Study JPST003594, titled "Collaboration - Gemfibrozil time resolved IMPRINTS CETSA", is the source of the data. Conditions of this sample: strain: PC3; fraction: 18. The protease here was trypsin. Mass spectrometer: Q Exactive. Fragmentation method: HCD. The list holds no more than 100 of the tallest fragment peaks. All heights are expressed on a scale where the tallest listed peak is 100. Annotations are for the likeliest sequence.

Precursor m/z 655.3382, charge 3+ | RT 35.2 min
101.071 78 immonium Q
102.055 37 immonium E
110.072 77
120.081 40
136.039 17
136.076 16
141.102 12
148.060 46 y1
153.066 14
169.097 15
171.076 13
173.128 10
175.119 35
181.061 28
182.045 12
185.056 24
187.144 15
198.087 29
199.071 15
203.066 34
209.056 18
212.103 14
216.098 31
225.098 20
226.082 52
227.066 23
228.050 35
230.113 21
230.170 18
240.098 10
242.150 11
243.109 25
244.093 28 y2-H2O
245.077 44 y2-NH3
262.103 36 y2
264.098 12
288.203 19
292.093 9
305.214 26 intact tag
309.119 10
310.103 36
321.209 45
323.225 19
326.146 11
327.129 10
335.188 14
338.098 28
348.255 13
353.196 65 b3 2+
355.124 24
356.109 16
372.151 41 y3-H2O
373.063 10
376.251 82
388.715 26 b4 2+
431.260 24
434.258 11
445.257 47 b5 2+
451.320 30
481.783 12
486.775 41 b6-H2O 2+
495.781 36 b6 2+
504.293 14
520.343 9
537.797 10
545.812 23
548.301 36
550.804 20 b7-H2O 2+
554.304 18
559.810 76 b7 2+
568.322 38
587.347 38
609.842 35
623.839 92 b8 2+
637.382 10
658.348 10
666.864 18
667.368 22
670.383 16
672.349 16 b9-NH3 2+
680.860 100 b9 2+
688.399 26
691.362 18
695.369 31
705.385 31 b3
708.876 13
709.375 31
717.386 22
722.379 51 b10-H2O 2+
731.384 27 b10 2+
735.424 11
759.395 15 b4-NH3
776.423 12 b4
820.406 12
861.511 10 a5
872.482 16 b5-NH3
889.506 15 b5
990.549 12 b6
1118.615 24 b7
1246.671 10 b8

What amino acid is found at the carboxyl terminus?
Glutamate [E].

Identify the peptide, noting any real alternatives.
  (tmtpro)-REDAITQQNTIQNE: 99%